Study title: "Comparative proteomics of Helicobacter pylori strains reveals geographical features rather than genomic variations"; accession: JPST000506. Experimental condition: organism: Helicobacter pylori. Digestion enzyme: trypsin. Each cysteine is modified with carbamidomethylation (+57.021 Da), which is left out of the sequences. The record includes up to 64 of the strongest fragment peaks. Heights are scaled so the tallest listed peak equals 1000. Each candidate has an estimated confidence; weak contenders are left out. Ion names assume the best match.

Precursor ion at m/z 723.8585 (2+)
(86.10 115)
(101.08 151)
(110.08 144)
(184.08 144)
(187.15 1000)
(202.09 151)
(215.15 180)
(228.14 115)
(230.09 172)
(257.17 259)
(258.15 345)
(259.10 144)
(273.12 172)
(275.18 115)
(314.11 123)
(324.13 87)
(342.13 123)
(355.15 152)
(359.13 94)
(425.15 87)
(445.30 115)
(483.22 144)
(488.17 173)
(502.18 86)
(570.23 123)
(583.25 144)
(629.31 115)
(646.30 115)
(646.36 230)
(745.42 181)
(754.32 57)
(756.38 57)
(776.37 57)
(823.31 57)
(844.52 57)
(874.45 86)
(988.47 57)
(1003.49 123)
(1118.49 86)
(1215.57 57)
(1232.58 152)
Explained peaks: 646.36 [y6], 745.42 [y7 +V], 874.45 [y8 +E], 1003.49 [y9 +E], 1232.58 [y11 +ND], 1215.57 [y11-NH3]
Sequence: TLNDEEVNSAVQK - 90%
Calculated mass: 1445.6998 Da | Intensity explained: 13% | Backbone bonds with an ion: 5 of 12 | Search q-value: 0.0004 | Protein: Phenylalanine--tRNA ligase beta subunit (pheT, P56145) | Protein positions: 737-749 | Organism: Helicobacter pylori | Order not fixed by the main ion series: T1-L2, N3-D4, N8-K13